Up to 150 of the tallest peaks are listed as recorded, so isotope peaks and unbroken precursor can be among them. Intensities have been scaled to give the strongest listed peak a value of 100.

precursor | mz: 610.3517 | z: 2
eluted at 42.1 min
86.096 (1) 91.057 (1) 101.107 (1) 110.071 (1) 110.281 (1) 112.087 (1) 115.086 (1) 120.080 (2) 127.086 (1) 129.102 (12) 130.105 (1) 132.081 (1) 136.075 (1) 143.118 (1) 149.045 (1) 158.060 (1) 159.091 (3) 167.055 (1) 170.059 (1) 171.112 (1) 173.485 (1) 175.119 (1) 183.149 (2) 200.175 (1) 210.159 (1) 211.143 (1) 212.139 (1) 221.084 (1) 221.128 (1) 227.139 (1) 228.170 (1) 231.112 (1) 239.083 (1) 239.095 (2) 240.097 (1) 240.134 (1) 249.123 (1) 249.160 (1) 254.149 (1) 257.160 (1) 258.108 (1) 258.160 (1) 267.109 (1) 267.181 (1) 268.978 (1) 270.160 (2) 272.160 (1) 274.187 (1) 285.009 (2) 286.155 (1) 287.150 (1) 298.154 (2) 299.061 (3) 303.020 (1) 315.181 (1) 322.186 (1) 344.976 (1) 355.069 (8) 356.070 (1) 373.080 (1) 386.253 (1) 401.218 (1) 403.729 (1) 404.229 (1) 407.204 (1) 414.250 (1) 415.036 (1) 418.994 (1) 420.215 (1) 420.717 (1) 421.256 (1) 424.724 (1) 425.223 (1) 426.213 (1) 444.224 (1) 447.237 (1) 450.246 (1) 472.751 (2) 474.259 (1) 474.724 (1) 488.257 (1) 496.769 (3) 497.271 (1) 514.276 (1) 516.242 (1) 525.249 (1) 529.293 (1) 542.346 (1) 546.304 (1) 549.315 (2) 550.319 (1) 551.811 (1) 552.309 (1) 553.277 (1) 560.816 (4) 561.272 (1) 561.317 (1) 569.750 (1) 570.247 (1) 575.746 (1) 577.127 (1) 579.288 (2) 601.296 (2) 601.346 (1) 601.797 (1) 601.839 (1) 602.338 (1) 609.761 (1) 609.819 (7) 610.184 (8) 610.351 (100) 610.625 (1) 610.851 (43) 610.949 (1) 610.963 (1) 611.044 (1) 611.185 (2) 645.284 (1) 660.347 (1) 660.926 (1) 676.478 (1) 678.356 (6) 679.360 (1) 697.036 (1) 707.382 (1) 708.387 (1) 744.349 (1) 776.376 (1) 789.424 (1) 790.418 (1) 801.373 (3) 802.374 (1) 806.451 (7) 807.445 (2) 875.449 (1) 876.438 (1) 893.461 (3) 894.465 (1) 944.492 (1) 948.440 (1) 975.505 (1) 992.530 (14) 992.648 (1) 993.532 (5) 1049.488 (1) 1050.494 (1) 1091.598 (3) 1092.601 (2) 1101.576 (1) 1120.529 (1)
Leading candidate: KVWKEQFRV
Certainty: 99%
Elemental formula: C58H90N16O13; Calculated monoisotopic mass: 1218.6873 Da; Matched intensity: 64%; Backbone bonds with an ion: 8 of 8; Protein: F-box only protein 21 (FBXO21, O94952); Precursor neutral mass: 1218.689 Da; Order not shown by the fragments: none
Peak assignments:
a1 101.107
imm. R-NH3 112.087
imm. F 120.080
imm. W 159.091
a2 200.175
b2-H2O 210.159
b2-NH3 211.143
b2 228.170
y2-NH3 257.160
y2 274.187
a3 386.253
y6²⁺ 403.729
y6²⁺ iso1 404.229
b3 414.250
y3 421.256
internal WKE-H2O 426.213
internal WKE 444.224
y7-NH3²⁺ 488.257
y7²⁺ 496.769
y7²⁺ iso1 497.271
b4 542.346
y8²⁺ 546.304
y4 549.315
y4 iso1 550.319
b8²⁺ 551.811
b8²⁺ iso1 552.309
parent-H2O²⁺ 601.346
parent-NH3²⁺ 601.839
parent-NH3²⁺ iso1 602.338
parent²⁺ 610.351
parent²⁺ iso1 610.851
y5-H2O 660.347
y5 678.356
y5 iso1 679.360
y6-NH3 789.424
y6 806.451
y7-NH3 975.505
y7 992.530
y7 iso1 993.532
y8 1091.598
y8 iso1 1092.601

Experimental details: This one is from Homo sapiens. Recorded for this sample: run type: fraction series; strain: SK-N-MC expressing HLA-A*02:01; material: cells; health: Ewing sarcoma; treatment: interferon gamma; dose: 100 IU/mL; time: 24 h; extract: HLA class I peptides (bb7.2 immunoprecipitation); fraction: 9. Protease treatment was omitted before the peptides were measured. Note that the data were acquired on Orbitrap Fusion with HCD fragmentation.